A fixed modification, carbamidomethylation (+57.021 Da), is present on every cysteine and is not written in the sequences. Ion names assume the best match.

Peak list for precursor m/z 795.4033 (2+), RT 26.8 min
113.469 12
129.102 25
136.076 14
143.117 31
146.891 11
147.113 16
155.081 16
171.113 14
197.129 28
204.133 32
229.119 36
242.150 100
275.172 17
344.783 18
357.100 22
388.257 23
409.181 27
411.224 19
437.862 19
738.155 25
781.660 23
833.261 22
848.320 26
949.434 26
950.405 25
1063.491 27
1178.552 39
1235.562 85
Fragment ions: {"242.15": "b_3+", "1235.56": "y_13+", "1178.55": "y_12+", "204.13": "y_2+", "143.12": "int. AV-CO", "129.10": "y_1-H2O+", "388.26": "y_4+", "275.17": "y_3+", "147.11": "y_1+", "171.11": "int. AV"}
Assignment: AAVIGGCDGTSNVLAGK
Probability correct: 90%
Could also be: none in contention
Mods: only the fixed ones
Molecular formula: C65H112N20O24S
Precursor mass error: +2.6 ppm
Backbone bonds with an ion: 7 of 16
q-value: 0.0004
Protein match: Nicotinate phosphoribosyltransferase (pncB, B0MI09)
Species: Anaerostipes caccae
Observed mass: 1588.792 Da
Order taken from the database: A1-V3, G6-V13

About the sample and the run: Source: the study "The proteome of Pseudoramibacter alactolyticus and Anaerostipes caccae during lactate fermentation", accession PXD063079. Species listed for the study: Anaerostipes caccae and Pseudoramibacter alactolyticus. Experimental condition: material: cells; time: mid-exponential phase. Digestion was done with trypsin. Tandem mass spectra were obtained on Q Exactive by means of HCD fragmentation.